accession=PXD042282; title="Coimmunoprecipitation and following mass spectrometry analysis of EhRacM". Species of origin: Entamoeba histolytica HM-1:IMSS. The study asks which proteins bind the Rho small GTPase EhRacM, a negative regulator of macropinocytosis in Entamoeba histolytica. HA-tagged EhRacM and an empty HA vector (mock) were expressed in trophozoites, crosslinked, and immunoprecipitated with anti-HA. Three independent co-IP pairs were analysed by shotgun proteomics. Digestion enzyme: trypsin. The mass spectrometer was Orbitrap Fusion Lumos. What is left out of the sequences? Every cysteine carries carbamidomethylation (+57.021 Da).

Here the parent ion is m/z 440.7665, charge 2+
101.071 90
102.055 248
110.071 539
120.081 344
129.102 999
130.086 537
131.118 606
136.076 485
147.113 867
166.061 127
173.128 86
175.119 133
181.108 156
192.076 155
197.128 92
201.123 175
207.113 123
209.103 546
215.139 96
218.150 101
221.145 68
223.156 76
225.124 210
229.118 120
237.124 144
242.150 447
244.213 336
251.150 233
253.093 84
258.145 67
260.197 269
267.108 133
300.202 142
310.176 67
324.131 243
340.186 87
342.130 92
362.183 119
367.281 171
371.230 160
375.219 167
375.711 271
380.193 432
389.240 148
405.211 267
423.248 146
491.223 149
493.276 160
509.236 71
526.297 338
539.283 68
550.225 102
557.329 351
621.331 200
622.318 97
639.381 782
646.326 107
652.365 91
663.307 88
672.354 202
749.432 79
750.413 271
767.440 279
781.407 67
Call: LQLHELK
Probability correct: 99%
Chemical formula: C40H69N11O11; Precursor mass error: +0.7 ppm; Source protein: Aspartate--ammonia ligase, putative (EHI_148470, C4LT17); Position in protein: 89-95; Species: Entamoeba histolytica; Precursor neutral mass: 879.518 Da; Residues the ladder does not order: none
Assigned peaks: 147.113 -> y1, 260.197 -> y2, 389.240 -> y3, 526.297 -> y4, 639.381 -> y5, 767.440 -> y6, 242.150 -> b2, 621.331 -> b5, 129.102 -> y1-H2O, 130.086 -> y1-NH3, 371.230 -> y3-H2O, 749.432 -> y6-H2O, 750.413 -> y6-NH3, 375.219 -> y6-H2O++, 375.711 -> y6-NH3++, 225.124 -> b2-NH3, 362.183 -> internal LHE-H2O, 380.193 -> internal LHE, 493.276 -> internal LHEL, 101.071 -> imm Q, 102.055 -> imm E, 110.071 -> imm H